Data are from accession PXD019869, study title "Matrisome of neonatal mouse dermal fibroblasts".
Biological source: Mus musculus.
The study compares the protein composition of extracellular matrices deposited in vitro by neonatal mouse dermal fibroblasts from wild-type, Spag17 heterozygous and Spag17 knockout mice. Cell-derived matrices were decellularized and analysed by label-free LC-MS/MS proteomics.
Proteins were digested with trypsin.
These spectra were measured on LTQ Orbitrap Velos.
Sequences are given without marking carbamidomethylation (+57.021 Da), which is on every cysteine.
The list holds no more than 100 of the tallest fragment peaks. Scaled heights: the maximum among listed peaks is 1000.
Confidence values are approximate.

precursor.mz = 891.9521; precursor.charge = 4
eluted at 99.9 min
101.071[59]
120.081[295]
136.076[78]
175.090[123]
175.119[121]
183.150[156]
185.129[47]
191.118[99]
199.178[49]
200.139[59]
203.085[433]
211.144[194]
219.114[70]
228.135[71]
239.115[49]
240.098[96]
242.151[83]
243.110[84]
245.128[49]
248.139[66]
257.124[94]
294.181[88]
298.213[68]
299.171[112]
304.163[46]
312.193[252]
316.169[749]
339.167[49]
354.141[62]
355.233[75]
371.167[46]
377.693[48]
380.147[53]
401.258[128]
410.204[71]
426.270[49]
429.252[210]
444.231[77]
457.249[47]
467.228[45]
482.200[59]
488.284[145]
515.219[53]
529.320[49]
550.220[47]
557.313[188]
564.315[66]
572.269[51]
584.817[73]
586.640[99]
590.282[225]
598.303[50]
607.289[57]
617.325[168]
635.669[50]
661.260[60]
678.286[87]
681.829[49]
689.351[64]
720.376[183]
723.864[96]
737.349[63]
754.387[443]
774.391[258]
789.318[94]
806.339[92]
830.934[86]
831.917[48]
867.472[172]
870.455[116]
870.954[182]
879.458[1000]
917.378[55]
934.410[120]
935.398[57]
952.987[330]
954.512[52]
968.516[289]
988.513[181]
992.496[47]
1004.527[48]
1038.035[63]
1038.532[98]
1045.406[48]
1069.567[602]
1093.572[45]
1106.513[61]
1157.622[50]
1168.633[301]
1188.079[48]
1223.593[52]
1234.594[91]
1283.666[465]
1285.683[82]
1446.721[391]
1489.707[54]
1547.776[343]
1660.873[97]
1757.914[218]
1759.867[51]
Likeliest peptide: MALLQYGSQNQQQVAFPLTYN(+0.98)VTTIHEALER, firm
PTMs: deamidation on N21
Molecular formula: C158H246N42O50S
Calculated monoisotopic mass: 3563.7719 Da
Precursor mass error: +2.1 ppm
Intensity explained: 84%
Bonds covered: 24 of 30
Protein match: Collagen alpha-2(VI) chain (Col6a2, Q02788)
Protein positions: 892-922
Species: Mus musculus
Residues whose order the peaks leave open: M1-A2, G7-Q9, N10-Q11, A28-L29
Peak assignments: 879.458 [y15²⁺], 316.169 [b3], 1069.567 [y9], 1283.666 [y11], 754.387 [y6], 203.085 [b2], 1446.721 [y12], 1547.776 [y13], 952.987 [y16²⁺], 1168.633 [y10], 120.081 [immonium F], 968.516 [y8], 774.391 [y13²⁺], 312.193 [int PLT], 590.282 [int PLTYN(+0.98)], 1757.914 [y15], 429.252 [b4], 211.144 [int PL], 557.313 [b5], 720.376 [b6], 870.954 [y15-NH3²⁺], 988.513 [y17²⁺], 867.472 [y7], 617.325 [y5], 183.150 [int PL-CO], 488.284 [y4], 401.258 [a4], 175.090 [a2], 175.119 [y1], 870.455 [y15-H2O²⁺], 299.171 [int QVA], 191.118 [int AF-CO], 586.640 [y15³⁺], 1038.532 [y18²⁺ isotope], 1660.873 [y14], 723.864 [y12²⁺], 257.124 [int QQ], 1234.594 [b11], 294.181 [int PLT-H2O], 830.934 [y14²⁺], 243.110 [int QN], 242.151 [int LQ], 136.076 [immonium Y], 355.233 [int LLQ], 584.817 [y10²⁺], 228.135 [int QV], 219.114 [int AF], 298.213 [int ALL], 689.351 [int PLTYN(+0.98)V], 1038.035 [y18²⁺], 737.349 [y6-NH3], 101.071 [immonium Q], 200.139 [int QV-CO], 380.147 [int TYN(+0.98)], 635.669 [y16³⁺], 245.128 [int FP], 529.320 [a5], 426.270 [int ALLQ], 377.693 [y6²⁺], 992.496 [b9], 185.129 [int AL], 304.163 [y2], 371.167 [int QNQ], 1093.572 [y19-NH3²⁺]